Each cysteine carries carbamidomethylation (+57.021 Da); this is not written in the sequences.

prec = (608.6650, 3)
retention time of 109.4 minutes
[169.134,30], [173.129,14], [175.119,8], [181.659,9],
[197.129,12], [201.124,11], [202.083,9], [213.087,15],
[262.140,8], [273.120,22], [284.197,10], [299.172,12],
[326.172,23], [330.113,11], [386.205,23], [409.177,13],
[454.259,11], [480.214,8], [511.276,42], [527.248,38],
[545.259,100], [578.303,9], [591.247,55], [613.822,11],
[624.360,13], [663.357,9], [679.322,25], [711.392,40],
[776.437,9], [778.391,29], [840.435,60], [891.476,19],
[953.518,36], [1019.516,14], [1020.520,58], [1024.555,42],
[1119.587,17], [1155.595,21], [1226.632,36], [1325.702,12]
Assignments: 173.129 a2; 175.119 y1; 201.124 b2; 202.083 internal-SN; 273.120 internal-SNA; 284.197 internal-ALV; 299.172 internal-NAL; 386.205 b4; 454.259 y4; 511.276 y5; 578.303 y11++; 613.822 y12++; 624.360 y6; 663.357 y13++; 711.392 y7; 840.435 y8; 953.518 y9; 1024.555 y10; 1155.595 y11; 1226.632 y12; 1325.702 y13
Peptide: ISNALVAMAIESLGAHAR, probability 99%
PTMs: none
Calculated monoisotopic mass: 1822.9724 Da
Explained intensity: 48%
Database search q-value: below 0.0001
Source protein: Aspartokinase (ask, P9WPX3)
Location: 76-93
Taxon: Mycobacterium tuberculosis
Precursor neutral mass: 1822.973 Da
Residues the ladder does not order: I1-S2, N3-A4, A15-A17

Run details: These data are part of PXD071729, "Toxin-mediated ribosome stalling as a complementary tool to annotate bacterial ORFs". Organism: Mycobacterium tuberculosis H37Rv. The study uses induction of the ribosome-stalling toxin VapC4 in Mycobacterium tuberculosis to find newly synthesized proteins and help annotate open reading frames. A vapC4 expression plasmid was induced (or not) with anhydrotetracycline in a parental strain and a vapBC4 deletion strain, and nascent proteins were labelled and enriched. The proteins had been digested by trypsin. For these measurements the instrument was Orbitrap Eclipse.